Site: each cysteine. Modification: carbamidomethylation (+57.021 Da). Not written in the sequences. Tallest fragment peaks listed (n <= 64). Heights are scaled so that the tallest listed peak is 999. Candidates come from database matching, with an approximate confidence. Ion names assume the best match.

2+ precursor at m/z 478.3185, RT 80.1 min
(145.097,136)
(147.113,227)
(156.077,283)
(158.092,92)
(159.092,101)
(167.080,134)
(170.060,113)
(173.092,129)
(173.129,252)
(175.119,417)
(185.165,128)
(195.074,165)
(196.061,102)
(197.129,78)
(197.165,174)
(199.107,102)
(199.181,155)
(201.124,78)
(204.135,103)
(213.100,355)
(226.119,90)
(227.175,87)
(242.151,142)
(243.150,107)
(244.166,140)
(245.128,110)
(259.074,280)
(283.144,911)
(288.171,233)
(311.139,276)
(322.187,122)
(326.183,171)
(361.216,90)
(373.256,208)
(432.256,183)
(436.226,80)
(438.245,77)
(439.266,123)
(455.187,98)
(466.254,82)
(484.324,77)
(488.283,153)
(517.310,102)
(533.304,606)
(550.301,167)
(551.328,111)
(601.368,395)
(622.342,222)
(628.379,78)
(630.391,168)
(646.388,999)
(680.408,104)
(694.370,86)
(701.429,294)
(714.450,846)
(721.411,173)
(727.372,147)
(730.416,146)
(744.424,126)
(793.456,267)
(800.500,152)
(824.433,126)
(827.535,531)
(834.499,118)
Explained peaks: 158.092 y1-NH3+; 175.119 y1+; 373.256 y3+; 488.283 y4+; 601.368 y5+; 714.450 y6+; 827.535 y7+
Likeliest peptide: KLIIDVVR, 99%
Calculated mass: 954.6226 Da | Precursor mass error: -0.2 ppm | Matched intensity: 20% | Bond coverage: 6 of 7 | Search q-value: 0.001 | Species: Rattus norvegicus | Precursor neutral mass: 954.622 Da | Order not fixed by the main ion series: none

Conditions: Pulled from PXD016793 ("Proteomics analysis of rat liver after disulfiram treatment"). Species sampled: Rattus norvegicus. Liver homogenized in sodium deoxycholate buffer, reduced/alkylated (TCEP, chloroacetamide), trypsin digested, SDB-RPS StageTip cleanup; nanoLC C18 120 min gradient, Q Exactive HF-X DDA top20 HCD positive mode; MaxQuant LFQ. Experimental condition: strain: Sprague-Dawley; material: liver; treatment: none (standard diet alone); dose: 0 mg/kg body weight; medium: standard diet; time: 12 weeks. The protein sample was treated with trypsin for digestion. Method used for fragmentation: HCD.